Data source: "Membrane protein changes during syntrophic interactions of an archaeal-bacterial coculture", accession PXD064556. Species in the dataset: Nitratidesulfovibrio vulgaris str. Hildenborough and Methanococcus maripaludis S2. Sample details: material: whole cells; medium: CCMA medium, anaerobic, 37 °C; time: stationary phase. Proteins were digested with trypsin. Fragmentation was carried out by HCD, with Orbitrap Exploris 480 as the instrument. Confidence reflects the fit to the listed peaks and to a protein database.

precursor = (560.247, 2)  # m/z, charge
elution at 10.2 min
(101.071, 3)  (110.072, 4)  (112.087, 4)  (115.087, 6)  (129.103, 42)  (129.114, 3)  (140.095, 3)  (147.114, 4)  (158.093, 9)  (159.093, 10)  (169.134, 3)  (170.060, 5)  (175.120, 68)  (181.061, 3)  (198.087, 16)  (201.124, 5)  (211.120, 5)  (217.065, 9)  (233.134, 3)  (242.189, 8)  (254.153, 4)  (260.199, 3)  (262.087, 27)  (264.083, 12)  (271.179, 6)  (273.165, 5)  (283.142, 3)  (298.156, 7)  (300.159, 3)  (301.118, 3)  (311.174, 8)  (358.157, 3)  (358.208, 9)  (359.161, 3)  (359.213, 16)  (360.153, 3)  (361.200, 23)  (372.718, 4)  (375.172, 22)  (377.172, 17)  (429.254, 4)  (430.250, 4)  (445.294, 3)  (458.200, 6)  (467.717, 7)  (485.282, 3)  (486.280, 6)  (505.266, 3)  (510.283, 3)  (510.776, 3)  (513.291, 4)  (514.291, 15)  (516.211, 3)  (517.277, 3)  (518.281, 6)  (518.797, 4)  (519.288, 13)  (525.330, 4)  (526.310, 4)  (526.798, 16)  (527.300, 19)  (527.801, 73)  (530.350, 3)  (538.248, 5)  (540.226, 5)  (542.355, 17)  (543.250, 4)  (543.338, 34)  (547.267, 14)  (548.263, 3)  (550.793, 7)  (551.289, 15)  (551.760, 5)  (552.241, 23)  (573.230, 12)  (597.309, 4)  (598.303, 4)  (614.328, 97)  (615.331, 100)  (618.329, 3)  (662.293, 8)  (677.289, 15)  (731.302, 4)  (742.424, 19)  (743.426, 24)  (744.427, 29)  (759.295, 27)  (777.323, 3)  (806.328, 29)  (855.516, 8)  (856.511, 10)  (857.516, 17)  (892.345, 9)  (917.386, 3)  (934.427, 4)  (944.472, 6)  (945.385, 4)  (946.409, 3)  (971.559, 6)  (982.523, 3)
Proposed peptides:
- ARDDDGEWR [0.99]
Modifications: none | Formula: C45H66N16O18 | Theoretical neutral mass: 1118.4741 Da | Intensity explained: 18% | Cleavages seen: 6 of 8 | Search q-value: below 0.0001 | From protein: PAS domain-containing protein (DVU_2801, Q727Q4) | Residues: 119-127 | Measured neutral mass: 1118.479 Da
Fragment ions: 112.087 (immonium R-NH3); 129.114 (immonium R); 158.093 (y1-NH3); 159.093 (immonium W); 175.120 (y1); 211.120 (b2-NH3); 361.200 (y2); 458.200 (b4); 516.211 (y8-NH3++); 547.267 (y4); 573.230 (b5); 662.293 (y5); 731.302 (a7); 759.295 (b7); 777.323 (y6); 892.345 (y7); 945.385 (b8)
Further peaks fit a co-eluting peptide: M[Oxidation]NLKPLNDR [z=2] - 262.087 (b2); 375.172 (b3); 517.277 (y4); 614.328 (y5); 742.424 (y6)